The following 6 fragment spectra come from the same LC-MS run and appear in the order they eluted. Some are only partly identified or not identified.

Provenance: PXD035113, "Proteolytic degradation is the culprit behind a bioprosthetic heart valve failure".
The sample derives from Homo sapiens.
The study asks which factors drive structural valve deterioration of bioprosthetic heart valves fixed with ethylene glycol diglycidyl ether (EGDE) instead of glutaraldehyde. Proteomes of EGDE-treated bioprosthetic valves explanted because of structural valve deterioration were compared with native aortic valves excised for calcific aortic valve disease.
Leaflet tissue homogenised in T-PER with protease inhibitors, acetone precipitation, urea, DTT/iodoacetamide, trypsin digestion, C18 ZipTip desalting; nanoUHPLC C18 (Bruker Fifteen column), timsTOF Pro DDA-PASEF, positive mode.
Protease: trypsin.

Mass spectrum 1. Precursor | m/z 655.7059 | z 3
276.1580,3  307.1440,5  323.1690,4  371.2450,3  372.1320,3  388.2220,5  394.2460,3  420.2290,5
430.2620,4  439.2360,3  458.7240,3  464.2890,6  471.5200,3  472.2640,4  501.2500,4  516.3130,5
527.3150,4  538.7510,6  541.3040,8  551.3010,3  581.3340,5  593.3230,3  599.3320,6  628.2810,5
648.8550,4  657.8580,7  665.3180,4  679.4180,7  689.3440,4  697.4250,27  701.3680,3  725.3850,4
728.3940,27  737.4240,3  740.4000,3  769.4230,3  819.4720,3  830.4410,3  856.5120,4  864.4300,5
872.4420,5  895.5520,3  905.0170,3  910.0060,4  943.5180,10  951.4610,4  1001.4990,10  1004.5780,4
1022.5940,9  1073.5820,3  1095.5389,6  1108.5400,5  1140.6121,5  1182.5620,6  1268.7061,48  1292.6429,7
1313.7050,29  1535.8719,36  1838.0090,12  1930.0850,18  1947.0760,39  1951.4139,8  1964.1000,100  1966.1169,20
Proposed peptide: KSLTPAVPVESKPDKPSGK - strong
Protein's organism: Homo sapiens | Order not shown by the fragments: K1-T4, A6-V7, P8-E10, S11-K12, P13-D14, P16-G18
Ions assigned:
388.22,y4
516.31,y5
728.39,y7
943.52,y9
472.26,y9(2+)
1268.71,y12
1535.87,y15
430.26,b4
527.32,b5
697.43,b7
1022.59,b10
910.01,b18(2+)
420.23,y8-NH3(2+)
581.33,b6-NH3
679.42,b7-H2O
1004.58,b10-H2O
464.29,internal-PAVPV

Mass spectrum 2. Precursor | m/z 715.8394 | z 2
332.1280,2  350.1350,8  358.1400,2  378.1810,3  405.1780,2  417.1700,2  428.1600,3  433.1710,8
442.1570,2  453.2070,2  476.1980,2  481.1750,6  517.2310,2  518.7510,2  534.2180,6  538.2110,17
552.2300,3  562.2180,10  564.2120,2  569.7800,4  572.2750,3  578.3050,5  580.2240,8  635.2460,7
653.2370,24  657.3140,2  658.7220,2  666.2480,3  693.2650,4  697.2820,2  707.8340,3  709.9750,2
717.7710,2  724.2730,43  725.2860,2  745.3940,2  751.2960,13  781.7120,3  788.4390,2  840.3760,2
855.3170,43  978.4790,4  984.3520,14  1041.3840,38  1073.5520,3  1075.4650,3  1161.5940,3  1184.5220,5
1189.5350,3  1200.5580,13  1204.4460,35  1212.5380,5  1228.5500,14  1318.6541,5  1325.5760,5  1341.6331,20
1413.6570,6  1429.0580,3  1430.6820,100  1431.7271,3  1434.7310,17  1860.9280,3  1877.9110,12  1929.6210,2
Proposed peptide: VHTDYYAKYDR - weak
Ions assigned:
453.21,b4
978.48,b8
1075.47,y8-H2O

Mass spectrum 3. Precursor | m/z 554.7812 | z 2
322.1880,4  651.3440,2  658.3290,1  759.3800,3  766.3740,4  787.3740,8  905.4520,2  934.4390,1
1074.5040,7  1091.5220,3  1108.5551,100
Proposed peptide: WRDSLEFR - very strong
Protein's organism: Homo sapiens | Order not shown by the fragments: W1-R2, S4-L5
Ions assigned:
322.19,y2
651.34,y5
766.37,y6
658.33,b5
787.37,b6
934.44,b7
905.45,y7-NH3
759.38,a6
1108.56,precursor

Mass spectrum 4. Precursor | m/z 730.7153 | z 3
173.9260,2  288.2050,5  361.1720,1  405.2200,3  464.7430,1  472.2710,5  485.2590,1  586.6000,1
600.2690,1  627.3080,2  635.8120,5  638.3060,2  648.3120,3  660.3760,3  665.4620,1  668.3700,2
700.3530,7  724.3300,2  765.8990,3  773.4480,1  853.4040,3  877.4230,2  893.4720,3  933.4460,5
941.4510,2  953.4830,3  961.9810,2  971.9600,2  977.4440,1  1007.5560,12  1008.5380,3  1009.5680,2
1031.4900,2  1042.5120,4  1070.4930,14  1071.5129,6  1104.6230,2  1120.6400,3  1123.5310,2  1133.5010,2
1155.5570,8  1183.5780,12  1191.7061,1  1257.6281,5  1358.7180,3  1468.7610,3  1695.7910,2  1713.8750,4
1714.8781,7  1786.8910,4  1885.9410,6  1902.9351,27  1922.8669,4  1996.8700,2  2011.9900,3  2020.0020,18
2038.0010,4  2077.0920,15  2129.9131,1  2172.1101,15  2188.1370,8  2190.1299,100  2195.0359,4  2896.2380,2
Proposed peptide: LGPHAGDVEGHLSFLEKDLR - very strong
Protein's organism: Homo sapiens | Order not shown by the fragments: L1-G2, G6-D7, V8-G10, E16-D18, L19-R20
Ions assigned:
288.21,y2
660.38,y5
773.45,y6
1007.56,y8
1120.64,y9
1714.88,y15
893.47,y16(2+)
961.98,y17(2+)
2020.00,y18
405.22,b4
648.31,b7
933.45,b10
1070.49,b11
1183.58,b12
635.81,b13(2+)
765.90,b15(2+)
1902.94,b18
953.48,y17-NH3(2+)
700.35,b14-H2O(2+)
1885.94,b18-NH3
1042.51,a11
2190.13,precursor

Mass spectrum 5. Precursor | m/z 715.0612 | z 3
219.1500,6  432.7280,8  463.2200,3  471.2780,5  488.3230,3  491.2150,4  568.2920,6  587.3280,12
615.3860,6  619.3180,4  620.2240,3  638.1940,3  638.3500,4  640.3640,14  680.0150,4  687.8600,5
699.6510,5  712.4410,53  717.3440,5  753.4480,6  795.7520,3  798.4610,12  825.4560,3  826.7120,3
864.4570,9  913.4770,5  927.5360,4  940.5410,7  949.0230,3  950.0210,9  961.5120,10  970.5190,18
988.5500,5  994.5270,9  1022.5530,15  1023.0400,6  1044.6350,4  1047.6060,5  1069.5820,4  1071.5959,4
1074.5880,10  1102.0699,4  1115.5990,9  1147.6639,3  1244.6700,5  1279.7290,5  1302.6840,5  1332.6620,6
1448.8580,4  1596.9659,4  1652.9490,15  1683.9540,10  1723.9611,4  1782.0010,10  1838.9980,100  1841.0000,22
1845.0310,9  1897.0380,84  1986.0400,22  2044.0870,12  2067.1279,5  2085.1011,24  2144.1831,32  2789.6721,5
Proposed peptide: IRWNASLEVPLASSIRTMV - weak
Ions assigned:
864.46,y8
432.73,y8(2+)
1074.59,y10
587.33,y11(2+)
1302.68,y12
970.52,b8
1069.58,b9
1279.73,b11
640.36,b11(2+)

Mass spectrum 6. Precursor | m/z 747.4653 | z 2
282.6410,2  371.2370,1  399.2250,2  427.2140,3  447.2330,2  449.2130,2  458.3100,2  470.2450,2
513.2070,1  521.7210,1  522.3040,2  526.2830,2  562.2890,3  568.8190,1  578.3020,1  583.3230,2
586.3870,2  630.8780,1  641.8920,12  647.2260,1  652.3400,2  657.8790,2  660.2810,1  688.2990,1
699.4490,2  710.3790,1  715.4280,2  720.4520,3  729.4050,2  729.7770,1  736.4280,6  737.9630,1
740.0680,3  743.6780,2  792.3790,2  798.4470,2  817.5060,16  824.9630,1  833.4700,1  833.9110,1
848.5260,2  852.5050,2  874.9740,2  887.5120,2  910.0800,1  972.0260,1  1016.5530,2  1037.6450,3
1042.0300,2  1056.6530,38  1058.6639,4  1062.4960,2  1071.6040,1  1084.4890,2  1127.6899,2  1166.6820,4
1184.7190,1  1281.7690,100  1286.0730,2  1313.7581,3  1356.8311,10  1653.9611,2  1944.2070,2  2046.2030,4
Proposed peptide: VLPQGLKVKQVER - moderate
Ions assigned:
1056.65,y9
1184.72,y10
1281.77,y11
1166.68,y10-H2O
Probable second peptide in the scan: VPSYTLILPSLELPVLHVPR, 3+, precursor 748.44. Ions: y3 371.24, y6 720.45, y7 817.51, b10 1071.60